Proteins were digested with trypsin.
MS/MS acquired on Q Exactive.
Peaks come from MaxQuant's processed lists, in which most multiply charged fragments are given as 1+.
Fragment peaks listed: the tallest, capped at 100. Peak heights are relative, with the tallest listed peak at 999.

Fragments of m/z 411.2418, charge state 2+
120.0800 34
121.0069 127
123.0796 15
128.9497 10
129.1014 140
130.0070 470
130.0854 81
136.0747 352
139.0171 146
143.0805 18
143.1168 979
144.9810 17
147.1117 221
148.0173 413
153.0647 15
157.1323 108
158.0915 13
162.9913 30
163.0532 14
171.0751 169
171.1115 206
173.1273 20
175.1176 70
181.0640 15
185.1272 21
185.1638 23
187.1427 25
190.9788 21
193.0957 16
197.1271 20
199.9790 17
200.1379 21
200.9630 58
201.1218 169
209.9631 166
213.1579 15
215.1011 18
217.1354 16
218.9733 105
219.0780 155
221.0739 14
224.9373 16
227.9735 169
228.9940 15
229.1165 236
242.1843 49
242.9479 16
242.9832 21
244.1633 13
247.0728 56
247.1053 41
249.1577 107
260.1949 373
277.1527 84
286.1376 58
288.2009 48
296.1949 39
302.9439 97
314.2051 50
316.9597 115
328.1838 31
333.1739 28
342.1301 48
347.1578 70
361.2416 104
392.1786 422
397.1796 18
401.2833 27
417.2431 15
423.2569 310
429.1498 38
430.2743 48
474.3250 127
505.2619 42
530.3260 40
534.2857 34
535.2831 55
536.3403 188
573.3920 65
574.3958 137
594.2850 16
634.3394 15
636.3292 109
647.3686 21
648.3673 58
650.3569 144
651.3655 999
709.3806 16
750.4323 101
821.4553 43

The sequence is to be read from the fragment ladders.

The precursor is at m/z 411.2418, its charge is 2+, and its neutral mass is 820.469 Da.

The y ladder begins at 19.018 (water plus a proton) and is read from the C-terminus:
y1 147.1117: +128.0939 = K
y2 260.1949: +113.0832 = L/I
y3 423.2569: +163.0620 = Y
y4 536.3403: +113.0834 = L/I
y5 651.3655: +115.0252 = D
y6 750.4323: +99.0668 = V
End of the y ladder to MH+: 71.04 = A

b ions in order from the N-terminus, measured from a proton (1.007):
b2 171.1115: +170.1042 = a mass that would fit A + V, or G + L/I
b3 286.1376: +115.0261 = D

The matched sequence, AVDIYLK, has a theoretical mass of 820.469 Da. The masses do not tell L from I, so that choice is not read from the ladders.

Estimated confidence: very high
Fragment assignments: 129.1014 = y1-H2O, 130.0854 = y1-NH3, 136.0747 = imm Y, 143.1168 = a2, 147.1117 = y1, 171.1115 = b2, 201.1218 = internal DI-CO, 215.1011 = internal VD, 229.1165 = internal DI, 242.1843 = y2-H2O, 249.1577 = internal IY-CO, 260.1949 = y2, 277.1527 = internal IY, 286.1376 = b3, 328.1838 = internal VDI, 392.1786 = internal DIY, 423.2569 = y3, 505.2619 = internal DIYL, 536.3403 = y4, 634.3394 = y5-NH3, 651.3655 = y5, 750.4323 = y6